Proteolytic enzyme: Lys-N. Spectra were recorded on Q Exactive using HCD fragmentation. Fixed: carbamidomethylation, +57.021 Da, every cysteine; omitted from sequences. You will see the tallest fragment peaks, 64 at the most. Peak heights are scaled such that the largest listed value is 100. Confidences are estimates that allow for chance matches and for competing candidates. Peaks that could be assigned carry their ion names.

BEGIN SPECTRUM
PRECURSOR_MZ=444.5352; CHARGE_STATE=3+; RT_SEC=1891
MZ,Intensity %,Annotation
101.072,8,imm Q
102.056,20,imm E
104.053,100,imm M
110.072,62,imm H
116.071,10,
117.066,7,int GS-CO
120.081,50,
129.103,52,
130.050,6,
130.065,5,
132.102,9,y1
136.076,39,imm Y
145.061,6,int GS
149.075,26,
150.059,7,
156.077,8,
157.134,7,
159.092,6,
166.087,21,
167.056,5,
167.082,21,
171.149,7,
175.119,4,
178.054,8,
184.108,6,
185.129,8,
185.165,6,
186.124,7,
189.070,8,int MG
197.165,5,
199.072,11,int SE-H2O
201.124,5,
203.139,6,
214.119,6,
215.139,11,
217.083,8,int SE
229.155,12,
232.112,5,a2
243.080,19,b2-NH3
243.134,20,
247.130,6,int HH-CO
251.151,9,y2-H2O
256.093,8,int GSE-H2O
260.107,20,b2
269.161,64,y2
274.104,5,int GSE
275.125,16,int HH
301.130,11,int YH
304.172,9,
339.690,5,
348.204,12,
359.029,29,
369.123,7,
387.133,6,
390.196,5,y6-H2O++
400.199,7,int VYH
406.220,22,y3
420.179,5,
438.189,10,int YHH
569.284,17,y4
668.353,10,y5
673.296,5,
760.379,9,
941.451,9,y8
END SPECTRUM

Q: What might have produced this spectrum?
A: MQMGSEVYHHL (0.99)

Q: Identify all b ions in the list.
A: b2.

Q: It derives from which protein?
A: Enolase (A0A1I8GJC7), residues 181 to 191; number of other genes with the same peptide: 2.

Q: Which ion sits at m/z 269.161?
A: What appears at m/z 269.161 is y2, namely the last 2 residues (HL), charge 1+.

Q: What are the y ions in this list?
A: y1, y2, y3, y4, y5 and y8.